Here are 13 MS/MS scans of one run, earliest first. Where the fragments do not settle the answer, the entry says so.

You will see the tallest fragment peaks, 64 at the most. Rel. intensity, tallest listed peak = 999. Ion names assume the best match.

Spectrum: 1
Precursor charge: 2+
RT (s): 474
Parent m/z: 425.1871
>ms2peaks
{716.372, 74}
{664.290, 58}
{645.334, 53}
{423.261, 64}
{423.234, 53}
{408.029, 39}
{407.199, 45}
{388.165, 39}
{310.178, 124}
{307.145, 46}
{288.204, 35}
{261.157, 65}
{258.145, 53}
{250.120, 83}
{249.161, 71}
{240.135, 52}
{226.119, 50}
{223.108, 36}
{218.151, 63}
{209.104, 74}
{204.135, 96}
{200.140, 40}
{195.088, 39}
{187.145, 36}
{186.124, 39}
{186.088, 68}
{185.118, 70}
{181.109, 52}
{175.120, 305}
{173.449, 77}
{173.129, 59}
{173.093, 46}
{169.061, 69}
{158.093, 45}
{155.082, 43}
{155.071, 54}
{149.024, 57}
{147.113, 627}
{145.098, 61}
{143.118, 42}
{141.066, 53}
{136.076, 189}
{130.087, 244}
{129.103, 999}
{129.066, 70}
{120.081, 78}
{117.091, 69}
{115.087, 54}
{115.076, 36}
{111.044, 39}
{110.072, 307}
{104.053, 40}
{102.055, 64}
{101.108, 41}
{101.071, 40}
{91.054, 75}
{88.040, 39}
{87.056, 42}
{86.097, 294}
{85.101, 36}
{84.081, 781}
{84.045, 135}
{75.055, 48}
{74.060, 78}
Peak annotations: imm Q-NH3 (84.045) | imm K-NH3 (84.081) | imm Q (101.071) | imm K (101.108) | imm H (110.072) | y1-H2O+ (129.103) | y1-NH3+ (130.087) | imm Y (136.076) | y1+ (147.113) | a2+ (158.093) | b2-NH3+ (169.061) | b2+ (186.088) | y2+ (307.145) | b4-H2O+ (388.165) | y5+ (664.290)
Assignment: GQYGHC(+57.02)K [leaning]

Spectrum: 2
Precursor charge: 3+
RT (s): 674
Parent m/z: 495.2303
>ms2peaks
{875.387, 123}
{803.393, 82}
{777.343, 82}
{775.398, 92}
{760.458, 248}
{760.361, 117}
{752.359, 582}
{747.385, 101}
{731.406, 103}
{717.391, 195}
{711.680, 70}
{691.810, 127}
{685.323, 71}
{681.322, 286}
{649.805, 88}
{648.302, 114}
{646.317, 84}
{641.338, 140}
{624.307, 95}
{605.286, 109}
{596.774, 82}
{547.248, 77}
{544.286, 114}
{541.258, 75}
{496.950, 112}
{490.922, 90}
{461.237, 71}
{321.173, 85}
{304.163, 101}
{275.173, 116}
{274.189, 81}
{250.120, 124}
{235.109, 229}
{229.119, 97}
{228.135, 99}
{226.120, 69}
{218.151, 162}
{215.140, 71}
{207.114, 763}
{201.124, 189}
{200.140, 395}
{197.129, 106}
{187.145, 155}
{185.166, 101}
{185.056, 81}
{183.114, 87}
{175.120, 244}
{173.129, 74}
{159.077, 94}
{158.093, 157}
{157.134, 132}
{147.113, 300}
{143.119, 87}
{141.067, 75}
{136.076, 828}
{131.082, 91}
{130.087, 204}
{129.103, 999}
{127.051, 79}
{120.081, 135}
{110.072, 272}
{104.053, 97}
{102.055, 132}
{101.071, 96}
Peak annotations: imm E (102.055) | imm H (110.072) | a2+ (158.093) | y1+ (175.120) | y2+ (304.163) | y4+ (547.248) | y5+ (648.302) | y11++ (649.805) | y12++ (685.323) | y6+ (777.343)
Assignment: NAVDHGIETNEER [fairly confident]
Calculated monoisotopic mass: 1482.6699 Da | Error: -0.6 ppm | Order not fixed by the main ion series: V3-I7, N10-E11

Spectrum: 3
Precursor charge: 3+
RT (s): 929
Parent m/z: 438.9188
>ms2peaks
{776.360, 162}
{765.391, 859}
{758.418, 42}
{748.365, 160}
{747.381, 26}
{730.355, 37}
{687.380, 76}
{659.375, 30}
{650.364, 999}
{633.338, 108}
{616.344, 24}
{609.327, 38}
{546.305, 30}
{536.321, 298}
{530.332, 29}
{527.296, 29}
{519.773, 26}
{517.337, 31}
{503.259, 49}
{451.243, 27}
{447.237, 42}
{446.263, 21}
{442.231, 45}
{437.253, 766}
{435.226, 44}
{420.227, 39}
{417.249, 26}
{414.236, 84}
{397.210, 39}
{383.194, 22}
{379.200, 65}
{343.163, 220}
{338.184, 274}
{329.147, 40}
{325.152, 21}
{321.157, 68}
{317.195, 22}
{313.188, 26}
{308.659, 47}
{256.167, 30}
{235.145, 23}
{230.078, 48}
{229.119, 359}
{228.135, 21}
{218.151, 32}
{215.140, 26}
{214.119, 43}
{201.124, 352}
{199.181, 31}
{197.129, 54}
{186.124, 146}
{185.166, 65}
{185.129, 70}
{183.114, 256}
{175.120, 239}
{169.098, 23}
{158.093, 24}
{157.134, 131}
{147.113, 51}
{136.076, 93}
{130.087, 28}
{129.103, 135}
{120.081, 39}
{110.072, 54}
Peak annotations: imm H (110.072) | y1-H2O+ (129.103) | y1-NH3+ (130.087) | imm Y (136.076) | y1+ (147.113) | y2-NH3+ (201.124) | y2+ (218.151) | y4+ (446.263) | y5+ (609.327)
Assignment: IKHDVLYEVAK [fairly confident]
Calculated monoisotopic mass: 1313.7343 Da | Error: +0.2 ppm | Order not fixed by the main ion series: I1-L6, E8-V9

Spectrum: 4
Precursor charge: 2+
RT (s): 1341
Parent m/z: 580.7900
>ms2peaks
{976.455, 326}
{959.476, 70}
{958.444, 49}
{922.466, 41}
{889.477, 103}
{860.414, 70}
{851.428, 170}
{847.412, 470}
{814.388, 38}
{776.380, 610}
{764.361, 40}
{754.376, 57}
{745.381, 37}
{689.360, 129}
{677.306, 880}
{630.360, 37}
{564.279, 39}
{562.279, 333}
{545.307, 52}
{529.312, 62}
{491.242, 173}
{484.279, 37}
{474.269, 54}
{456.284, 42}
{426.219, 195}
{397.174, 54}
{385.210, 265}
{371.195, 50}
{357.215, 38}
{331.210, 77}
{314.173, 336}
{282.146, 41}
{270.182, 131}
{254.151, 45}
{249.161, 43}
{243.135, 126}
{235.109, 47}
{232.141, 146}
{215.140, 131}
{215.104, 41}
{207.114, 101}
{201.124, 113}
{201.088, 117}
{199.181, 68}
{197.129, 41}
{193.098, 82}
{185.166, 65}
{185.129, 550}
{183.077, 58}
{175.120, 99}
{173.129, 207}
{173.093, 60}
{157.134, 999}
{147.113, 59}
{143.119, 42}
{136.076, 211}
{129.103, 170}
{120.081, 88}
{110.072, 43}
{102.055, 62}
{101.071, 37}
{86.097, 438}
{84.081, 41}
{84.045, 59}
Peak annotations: imm E-H2O (84.045) | imm L/I (86.097) | imm E (102.055) | a2+ (157.134) | internal-EA-CO (173.093) | y1+ (175.120) | internal-EA-H2O (183.077) | b2+ (185.129) | internal-EA (201.088) | internal-VD (215.104) | internal-LE-CO (215.140) | y2+ (232.141) | internal-LE (243.135) | b3+ (314.173) | y3+ (331.210) | a4+ (357.215) | b4+ (385.210) | a5+ (456.284) | b5+ (484.279) | y4+ (491.242) | y5+ (562.279) | y6+ (677.306) | y7+ (776.380) | y8+ (847.412) | y9-H2O+ (958.444) | y9+ (976.455)
Assignment: ALEAVDAC(+57.02)VGR [confident]
Calculated monoisotopic mass: 1159.5656 Da | Error: -0.1 ppm | Order not fixed by the main ion series: A1-L2
Probable co-eluting peptide: GVILSGSPSSVR, 2+, precursor 579.83. Ions: b3+ (270.182) | y5+ (545.307) | y7+ (689.360) | y9+ (889.477)

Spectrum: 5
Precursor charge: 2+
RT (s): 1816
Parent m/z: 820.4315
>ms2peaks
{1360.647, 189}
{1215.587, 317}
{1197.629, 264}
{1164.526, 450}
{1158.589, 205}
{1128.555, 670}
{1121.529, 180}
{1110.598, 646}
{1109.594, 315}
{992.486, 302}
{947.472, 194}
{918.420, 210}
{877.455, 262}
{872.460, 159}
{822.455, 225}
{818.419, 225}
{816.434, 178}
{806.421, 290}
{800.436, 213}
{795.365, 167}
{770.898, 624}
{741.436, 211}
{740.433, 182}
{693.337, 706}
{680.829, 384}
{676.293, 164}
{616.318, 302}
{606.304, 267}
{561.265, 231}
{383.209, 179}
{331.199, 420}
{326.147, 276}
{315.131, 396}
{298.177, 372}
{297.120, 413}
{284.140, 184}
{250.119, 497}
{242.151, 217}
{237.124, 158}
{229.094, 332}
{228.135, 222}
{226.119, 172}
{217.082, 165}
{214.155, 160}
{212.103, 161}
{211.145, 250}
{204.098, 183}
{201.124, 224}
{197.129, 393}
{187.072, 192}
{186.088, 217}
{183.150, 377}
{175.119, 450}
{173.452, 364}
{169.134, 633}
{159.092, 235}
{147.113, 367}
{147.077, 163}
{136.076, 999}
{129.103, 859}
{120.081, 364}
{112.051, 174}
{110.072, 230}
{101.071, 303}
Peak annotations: imm Q (101.071) | imm W (159.092) | a2+ (169.134) | y1+ (175.119) | b2+ (197.129) | b3+ (383.209) | y13++ (770.898) | y7+ (800.436) | y10+ (1158.589)
Assignment: VPWVDDKGQVQVNR [fairly confident]
Calculated monoisotopic mass: 1638.8478 Da | Error: +0.4 ppm | Order not fixed by the main ion series: D5-K7, G8-N13

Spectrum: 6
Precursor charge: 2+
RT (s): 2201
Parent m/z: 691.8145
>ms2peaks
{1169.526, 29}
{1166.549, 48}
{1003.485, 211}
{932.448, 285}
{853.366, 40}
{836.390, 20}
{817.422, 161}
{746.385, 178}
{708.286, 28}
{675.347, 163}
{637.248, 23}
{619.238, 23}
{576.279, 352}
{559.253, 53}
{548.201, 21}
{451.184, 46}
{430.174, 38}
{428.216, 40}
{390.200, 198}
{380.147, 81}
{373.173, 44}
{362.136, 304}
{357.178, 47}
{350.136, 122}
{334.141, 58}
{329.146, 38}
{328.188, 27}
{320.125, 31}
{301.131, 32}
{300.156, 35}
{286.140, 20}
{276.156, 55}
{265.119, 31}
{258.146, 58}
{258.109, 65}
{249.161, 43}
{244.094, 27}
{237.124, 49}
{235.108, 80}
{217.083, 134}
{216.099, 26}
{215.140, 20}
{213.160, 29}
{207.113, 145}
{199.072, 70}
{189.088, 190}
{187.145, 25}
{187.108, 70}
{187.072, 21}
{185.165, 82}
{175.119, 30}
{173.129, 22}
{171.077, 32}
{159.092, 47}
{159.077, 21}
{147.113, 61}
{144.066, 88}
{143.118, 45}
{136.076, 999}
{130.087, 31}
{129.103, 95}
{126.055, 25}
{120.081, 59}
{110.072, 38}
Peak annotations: y1-H2O+ (129.103) | y1-NH3+ (130.087) | imm Y (136.076) | y1+ (147.113) | internal-AD-CO (159.077) | imm W (159.092) | internal-AD (187.072) | a2+ (189.088) | b2-H2O+ (199.072) | internal-YA-CO (207.113) | internal-NE-CO (216.099) | b2+ (217.083) | internal-YA (235.108) | internal-TY-CO (237.124) | internal-NE (244.094) | internal-ADA (258.109) | y2-H2O+ (258.146) | internal-TY (265.119) | y2+ (276.156) | internal-WN (301.131) | internal-ADAA (329.146) | internal-YAD (350.136) | internal-DAAV (357.178) | b3-H2O+ (362.136) | y3-NH3+ (373.173) | b3+ (380.147) | y3+ (390.200) | internal-WNE (430.174) | b4+ (451.184) | b5-H2O+ (548.201) | y4-NH3+ (559.253) | y4+ (576.279) | b6-H2O+ (619.238) | b6+ (637.248) | y5+ (675.347) | b7+ (708.286) | y6+ (746.385) | y7+ (817.422) | y8+ (932.448) | y9+ (1003.485) | y10+ (1166.549)
Assignment: DTYADAAVWNEK [confident]
Calculated monoisotopic mass: 1381.6150 Da | Error: -0.4 ppm | Order not fixed by the main ion series: D1-T2

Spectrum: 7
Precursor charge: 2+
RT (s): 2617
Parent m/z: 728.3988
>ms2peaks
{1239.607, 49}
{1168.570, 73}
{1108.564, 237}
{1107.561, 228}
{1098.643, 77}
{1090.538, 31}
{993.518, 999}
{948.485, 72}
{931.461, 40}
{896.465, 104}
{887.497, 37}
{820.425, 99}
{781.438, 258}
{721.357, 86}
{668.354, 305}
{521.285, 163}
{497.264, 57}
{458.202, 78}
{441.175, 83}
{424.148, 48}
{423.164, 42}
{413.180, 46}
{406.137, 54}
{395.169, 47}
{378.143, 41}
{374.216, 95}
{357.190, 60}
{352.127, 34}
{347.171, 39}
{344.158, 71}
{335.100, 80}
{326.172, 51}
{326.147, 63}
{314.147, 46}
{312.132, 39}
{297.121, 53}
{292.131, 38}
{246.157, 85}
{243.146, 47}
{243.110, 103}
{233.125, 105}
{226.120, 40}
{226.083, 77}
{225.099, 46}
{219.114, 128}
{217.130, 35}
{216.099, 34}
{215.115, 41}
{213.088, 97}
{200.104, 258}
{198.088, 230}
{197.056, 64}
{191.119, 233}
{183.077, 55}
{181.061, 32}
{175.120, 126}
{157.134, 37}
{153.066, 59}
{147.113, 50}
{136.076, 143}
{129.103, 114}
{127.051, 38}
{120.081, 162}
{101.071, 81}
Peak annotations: imm Q (101.071) | y1+ (175.120) | b2-NH3+ (183.077) | b2+ (200.104) | y2+ (246.157) | y9+ (887.497)
Assignment: AQLQQAEAALVSAR [fairly confident]
Calculated monoisotopic mass: 1454.7841 Da | Error: -0.8 ppm | Order not fixed by the main ion series: A1-Q2, L3-Q5, A6-S12

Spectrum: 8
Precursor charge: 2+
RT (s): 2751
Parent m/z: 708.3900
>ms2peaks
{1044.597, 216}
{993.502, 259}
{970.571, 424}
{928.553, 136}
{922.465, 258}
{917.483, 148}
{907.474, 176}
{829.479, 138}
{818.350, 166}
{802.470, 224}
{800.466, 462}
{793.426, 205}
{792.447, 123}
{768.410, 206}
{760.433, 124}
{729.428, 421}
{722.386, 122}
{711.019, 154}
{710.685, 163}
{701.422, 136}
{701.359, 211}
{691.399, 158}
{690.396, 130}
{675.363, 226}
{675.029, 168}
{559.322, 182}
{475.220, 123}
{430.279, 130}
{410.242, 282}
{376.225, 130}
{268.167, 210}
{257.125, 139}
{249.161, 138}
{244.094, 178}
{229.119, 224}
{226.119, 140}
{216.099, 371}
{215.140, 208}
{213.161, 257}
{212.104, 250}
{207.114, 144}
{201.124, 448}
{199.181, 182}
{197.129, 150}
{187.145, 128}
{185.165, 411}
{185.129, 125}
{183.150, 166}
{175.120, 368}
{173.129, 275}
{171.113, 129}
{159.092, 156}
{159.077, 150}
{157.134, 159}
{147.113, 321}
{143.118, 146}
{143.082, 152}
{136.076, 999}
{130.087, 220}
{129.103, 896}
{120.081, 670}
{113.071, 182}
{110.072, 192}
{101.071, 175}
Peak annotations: y1-H2O+ (129.103) | y1-NH3+ (130.087) | y1+ (147.113) | b2+ (216.099) | y7+ (701.422) | y8+ (802.470) | y10+ (1044.597)
Assignment: NTGVELTLSGSPIK [fairly confident]
Calculated monoisotopic mass: 1414.7668 Da | Error: -0.9 ppm | Order not fixed by the main ion series: N1-T2, G3-V4, E5-L6, L8-I13
Probable co-eluting peptide: AANYAEAYEALAR, 2+, precursor 706.84. Ions: b2+ (143.082) | y1+ (175.120) | b3+ (257.125) | y4+ (430.279) | y5+ (559.322) | y6+ (722.386) | y7+ (793.426) | y8+ (922.465) | y9+ (993.502)

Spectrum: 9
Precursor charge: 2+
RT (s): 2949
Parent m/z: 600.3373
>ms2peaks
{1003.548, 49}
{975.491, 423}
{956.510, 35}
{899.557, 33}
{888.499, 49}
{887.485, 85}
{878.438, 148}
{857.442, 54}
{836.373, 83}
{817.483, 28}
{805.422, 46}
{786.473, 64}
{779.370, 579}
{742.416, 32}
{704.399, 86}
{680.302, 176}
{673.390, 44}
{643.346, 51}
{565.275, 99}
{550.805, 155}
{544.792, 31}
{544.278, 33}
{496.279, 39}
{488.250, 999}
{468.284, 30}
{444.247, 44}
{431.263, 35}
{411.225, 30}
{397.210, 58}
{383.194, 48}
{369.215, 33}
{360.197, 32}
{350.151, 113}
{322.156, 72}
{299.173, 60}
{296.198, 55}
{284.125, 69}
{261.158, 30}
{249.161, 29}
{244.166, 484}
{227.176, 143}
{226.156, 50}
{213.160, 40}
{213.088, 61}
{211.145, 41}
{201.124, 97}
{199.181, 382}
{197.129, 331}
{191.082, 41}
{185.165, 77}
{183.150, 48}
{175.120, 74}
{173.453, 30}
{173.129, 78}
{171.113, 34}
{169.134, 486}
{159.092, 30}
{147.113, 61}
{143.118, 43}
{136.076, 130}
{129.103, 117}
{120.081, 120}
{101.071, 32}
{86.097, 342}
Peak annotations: imm L/I (86.097) | imm F (120.081) | y1-H2O+ (129.103) | y1+ (147.113) | a2+ (169.134) | b2+ (197.129) | y2-H2O+ (226.156) | y2+ (244.166) | internal-PDA (284.125) | b4+ (383.194) | internal-PDAI (397.210) | internal-VVDP (411.225) | internal-AIFV (431.263) | a5+ (468.284) | b5+ (496.279) | internal-PDAIF (544.278) | y10++ (550.805) | b6+ (643.346) | y6+ (704.399) | b7+ (742.416) | y7+ (817.483) | b9+ (956.510) | y9+ (1003.548)
Assignment: VPDAIFVVDPK [confident]
Calculated monoisotopic mass: 1198.6598 Da | Error: +0.2 ppm | Order not fixed by the main ion series: D3-A4, V8-D9
Probable co-eluting peptide: ILPVVDNFER, 2+, precursor 601.33. Ions: y1+ (175.120) | b2+ (227.176) | y4+ (565.275) | y5+ (680.302) | y6+ (779.370) | y7+ (878.438) | y8+ (975.491)

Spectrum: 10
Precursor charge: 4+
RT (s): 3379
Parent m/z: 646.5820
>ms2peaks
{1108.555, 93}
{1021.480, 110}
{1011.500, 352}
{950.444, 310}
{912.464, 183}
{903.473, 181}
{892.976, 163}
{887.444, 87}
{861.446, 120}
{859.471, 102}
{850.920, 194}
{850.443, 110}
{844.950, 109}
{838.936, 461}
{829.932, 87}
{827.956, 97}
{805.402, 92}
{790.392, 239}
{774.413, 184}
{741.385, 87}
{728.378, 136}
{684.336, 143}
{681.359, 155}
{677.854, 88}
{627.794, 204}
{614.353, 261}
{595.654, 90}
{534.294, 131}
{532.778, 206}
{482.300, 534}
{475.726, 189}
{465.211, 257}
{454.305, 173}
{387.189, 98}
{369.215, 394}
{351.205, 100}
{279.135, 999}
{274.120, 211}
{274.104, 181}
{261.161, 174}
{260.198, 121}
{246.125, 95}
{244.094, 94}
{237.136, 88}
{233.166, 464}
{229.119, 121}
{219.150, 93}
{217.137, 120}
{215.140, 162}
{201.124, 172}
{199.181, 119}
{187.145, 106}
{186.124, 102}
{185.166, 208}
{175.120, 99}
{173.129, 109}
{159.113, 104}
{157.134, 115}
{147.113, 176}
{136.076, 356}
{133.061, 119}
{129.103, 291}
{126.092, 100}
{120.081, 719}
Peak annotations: y1-H2O+ (129.103) | imm Y (136.076) | y1+ (147.113) | b5+++ (229.119) | b7++ (465.211) | b10++ (627.794) | b11++ (684.336) | b13++ (805.402) | y14++ (827.956) | y7+ (861.446)
Assignment: YRLDHEDPIDILEIDNTEVRK [fairly confident]
Calculated monoisotopic mass: 2582.2976 Da | Error: +0.5 ppm | Order not fixed by the main ion series: Y1-H5, E6-D7, P8-D10, L12-E13, D15-R20

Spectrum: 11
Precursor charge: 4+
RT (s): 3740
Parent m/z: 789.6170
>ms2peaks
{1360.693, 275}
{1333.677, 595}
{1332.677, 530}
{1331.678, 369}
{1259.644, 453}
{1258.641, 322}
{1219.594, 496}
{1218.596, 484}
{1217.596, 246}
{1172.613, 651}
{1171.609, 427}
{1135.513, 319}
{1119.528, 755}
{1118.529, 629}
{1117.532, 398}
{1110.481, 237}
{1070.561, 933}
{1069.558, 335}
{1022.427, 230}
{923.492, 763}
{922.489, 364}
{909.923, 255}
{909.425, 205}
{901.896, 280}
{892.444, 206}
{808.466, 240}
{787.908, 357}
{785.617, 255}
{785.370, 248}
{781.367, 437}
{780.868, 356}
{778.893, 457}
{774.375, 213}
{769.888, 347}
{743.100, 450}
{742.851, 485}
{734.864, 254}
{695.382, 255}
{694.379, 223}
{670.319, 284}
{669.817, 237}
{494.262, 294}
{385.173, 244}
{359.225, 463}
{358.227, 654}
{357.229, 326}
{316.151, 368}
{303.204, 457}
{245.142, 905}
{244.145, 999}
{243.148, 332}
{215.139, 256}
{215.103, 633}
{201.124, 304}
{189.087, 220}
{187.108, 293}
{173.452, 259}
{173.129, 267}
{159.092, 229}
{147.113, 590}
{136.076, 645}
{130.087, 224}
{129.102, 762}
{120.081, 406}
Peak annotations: y1-H2O+ (129.102) | y1-NH3+ (130.087) | imm Y (136.076) | y1+ (147.113) | imm W (159.092) | b2+ (189.087) | y11++ (669.817) | y11++ 13C (670.319) | b12++ (734.864) | parent-NH3++++ (785.370) | parent-NH3++++ 13C (785.617) | y15++ (901.896) | b15++ (909.425) | b15++ 13C (909.923)
Assignment: TSHEIQKIETWDYADLKEMC(+57.02)NMDAVK [tentative]

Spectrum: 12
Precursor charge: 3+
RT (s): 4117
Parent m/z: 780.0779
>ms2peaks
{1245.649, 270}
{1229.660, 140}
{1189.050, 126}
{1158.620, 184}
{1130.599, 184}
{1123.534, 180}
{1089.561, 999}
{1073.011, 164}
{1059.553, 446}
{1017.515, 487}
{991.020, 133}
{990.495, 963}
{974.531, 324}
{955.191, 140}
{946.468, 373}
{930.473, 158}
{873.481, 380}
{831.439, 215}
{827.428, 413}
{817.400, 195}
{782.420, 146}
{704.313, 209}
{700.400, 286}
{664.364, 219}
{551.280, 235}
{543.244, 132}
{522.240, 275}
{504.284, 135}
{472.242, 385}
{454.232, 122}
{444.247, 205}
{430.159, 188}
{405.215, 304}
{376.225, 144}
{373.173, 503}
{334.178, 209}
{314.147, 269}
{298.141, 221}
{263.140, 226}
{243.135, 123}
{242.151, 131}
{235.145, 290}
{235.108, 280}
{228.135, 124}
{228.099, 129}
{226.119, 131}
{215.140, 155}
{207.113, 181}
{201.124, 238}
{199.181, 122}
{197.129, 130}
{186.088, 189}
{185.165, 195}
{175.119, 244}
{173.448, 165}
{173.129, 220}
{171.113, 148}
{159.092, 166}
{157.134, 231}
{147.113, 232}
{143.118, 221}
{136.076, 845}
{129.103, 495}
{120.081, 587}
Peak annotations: imm F (120.081) | y1-H2O+ (129.103) | imm Y (136.076) | y1+ (147.113) | b3-H2O+ (228.099) | y8+ (974.531) | b18++ (991.020)
Assignment: TSGLTEIVFTDSIPYVKENPK [tentative]

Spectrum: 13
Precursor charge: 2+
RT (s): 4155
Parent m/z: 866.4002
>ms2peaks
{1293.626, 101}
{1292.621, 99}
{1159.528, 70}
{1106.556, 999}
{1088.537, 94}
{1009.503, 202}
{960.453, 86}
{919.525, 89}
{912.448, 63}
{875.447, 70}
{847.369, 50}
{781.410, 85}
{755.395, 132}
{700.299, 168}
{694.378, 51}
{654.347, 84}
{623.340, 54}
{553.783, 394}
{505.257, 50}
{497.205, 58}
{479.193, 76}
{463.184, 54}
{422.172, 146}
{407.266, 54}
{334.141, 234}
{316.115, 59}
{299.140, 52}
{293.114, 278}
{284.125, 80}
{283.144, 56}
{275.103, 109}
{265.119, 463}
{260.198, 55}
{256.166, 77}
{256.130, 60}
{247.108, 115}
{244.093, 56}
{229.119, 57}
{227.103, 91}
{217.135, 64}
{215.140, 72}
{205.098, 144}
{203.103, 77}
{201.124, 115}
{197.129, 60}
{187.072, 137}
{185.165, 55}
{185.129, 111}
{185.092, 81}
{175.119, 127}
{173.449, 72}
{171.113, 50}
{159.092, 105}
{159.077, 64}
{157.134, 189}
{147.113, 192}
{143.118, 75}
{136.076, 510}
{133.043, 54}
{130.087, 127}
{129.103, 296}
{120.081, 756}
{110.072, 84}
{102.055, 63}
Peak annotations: a1+ (102.055) | imm F (120.081) | y1-H2O+ (129.103) | y1-NH3+ (130.087) | imm Y (136.076) | y1+ (147.113) | internal-SA (159.077) | internal-GE (187.072) | internal-FG (205.098) | internal-EP (227.103) | y2+ (260.198) | a2+ (265.119) | b2-H2O+ (275.103) | internal-GEP (284.125) | b2+ (293.114) | internal-FGE (334.141) | y3+ (407.266) | b3-H2O+ (422.172) | b4-H2O+ (479.193) | b4+ (497.205) | y9++ (505.257) | y10++ (553.783) | y5+ (623.340) | y6+ (694.378) | y7+ (781.410) | y8+ (912.448) | y9+ (1009.503) | y10-H2O+ (1088.537) | y10+ (1106.556) | y12+ (1292.621) | y12+ 13C (1293.626)
Assignment: EYFGEPPMSATDFLK [confident]
Calculated monoisotopic mass: 1730.7862 Da | Error: -0.2 ppm | Order not fixed by the main ion series: E1-Y2, T11-D12

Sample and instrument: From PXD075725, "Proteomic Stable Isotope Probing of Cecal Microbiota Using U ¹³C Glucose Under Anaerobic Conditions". Experimental condition: organism: mouse cecal microbiota; treatment: 100% U-13C glucose labelling; medium: deoxygenated M9 medium with 0.3 g/L sodium thioglycolate; setting: anaerobic incubation. The protease used was trypsin. The mass spectrometer used was Orbitrap Fusion Lumos, with HCD as the fragmentation method.